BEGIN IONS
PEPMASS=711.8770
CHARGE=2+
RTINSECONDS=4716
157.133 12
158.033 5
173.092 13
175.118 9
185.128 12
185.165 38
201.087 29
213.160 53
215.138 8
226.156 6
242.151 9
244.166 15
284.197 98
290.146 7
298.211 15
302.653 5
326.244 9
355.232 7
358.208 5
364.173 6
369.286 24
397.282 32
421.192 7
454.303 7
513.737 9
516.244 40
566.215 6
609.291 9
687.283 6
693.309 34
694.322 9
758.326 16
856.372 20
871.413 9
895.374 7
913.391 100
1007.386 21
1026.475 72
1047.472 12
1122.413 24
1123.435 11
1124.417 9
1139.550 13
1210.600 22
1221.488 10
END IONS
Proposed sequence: VIAILGYGSQGHAH
P(correct): 99%
Competing matches: none
PTMs: none
Chemical formula: C64H99N19O18
Calculated monoisotopic mass: 1421.7415 Da
Precursor mass error: -1.5 ppm
Explained intensity: 65%
Cleavages seen: 8 of 13
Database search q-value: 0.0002
Species: Aquifex aeolicus
Specificity: one end was not made by the enzyme
Fragment assignments: [(157.133, "int(IA-CO)"), (185.128, "int(IA)"), (185.165, "a_2"), (213.160, "b_2"), (284.197, "b_3"), (298.211, "int(IAI)"), (355.232, "int(AILG)"), (364.173, "y_3"), (369.286, "a_4"), (397.282, "b_4"), (421.192, "y_4"), (513.737, "y_10(2+)"), (693.309, "y_7"), (856.372, "y_8"), (895.374, "y_9-H2O"), (913.391, "y_9"), (1026.475, "y_10"), (1139.550, "y_11"), (1210.600, "y_12")]

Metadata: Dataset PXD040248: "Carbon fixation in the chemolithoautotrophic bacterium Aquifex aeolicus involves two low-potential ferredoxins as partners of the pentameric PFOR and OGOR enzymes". Taxonomy: Aquifex aeolicus. The sample: strain: VF5; material: cells; medium: SME mineral medium with thiosulfate under H2/CO2; time: late exponential phase; extract: total protein extract (5% SDS), S-Trap digestion. The peptides come from proteins digested with trypsin. Tandem mass spectra were obtained on Q Exactive by means of HCD fragmentation.